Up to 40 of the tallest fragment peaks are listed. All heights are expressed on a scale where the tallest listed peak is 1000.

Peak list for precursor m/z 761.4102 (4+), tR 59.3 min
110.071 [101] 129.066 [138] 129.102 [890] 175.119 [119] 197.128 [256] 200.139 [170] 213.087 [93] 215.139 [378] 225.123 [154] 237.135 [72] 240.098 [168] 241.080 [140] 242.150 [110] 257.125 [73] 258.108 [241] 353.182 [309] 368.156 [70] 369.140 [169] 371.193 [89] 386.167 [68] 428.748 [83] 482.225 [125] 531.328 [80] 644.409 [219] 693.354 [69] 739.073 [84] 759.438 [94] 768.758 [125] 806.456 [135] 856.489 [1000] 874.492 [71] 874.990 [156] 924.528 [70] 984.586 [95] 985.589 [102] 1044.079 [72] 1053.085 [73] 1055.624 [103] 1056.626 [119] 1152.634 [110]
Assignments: 175.12 -> y1 +R; 531.33 -> y5; 644.41 -> y6 +L; 759.44 -> y7 +D; 856.49 -> y8 +P; 428.75 -> y8(2+); 984.59 -> y9 +K; 1055.62 -> y10 +A; 874.49 -> y16(2+); 371.19 -> b3 +ELQ; 225.12 -> b2-H2O; 353.18 -> b3-H2O; 482.23 -> b4-H2O; 215.14 -> a2; 200.14 -> int. AK; 213.09 -> int. PD; 237.14 -> int. VH; 240.10 -> int. QE-H2O; 242.15 -> int. LQ; 257.13 -> int. QQ; 258.11 -> int. QE; 368.16 -> int. QEQ-H2O; 386.17 -> int. QEQ; 110.07 -> immonium H; 985.59 -> y9 iso1; 1056.63 -> y10 iso1
Suggested sequence: ELQEQLAQQQVHVELDVAKPDLTAALR
Certainty: fairly confident
Runners-up: none in contention
Theoretical neutral mass: 3041.6146 Da
Explained intensity: 63%
Protein match: Glial fibrillary acidic protein (GFAP, A0A5F9CMJ0)
Species: Oryctolagus cuniculus
Stretches of unproven order: E1-Q3, E4-V11, H12-V17, T23-L26

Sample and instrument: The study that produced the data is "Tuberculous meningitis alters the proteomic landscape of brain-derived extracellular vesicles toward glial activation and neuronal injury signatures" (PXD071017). Sample from Oryctolagus cuniculus. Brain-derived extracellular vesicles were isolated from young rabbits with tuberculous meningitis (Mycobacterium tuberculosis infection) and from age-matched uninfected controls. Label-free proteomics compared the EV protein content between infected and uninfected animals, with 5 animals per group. Sample details: material: brain-derived extracellular vesicles. The proteins had been digested by trypsin. The mass spectrometer used for acquisition was Orbitrap Exploris 240.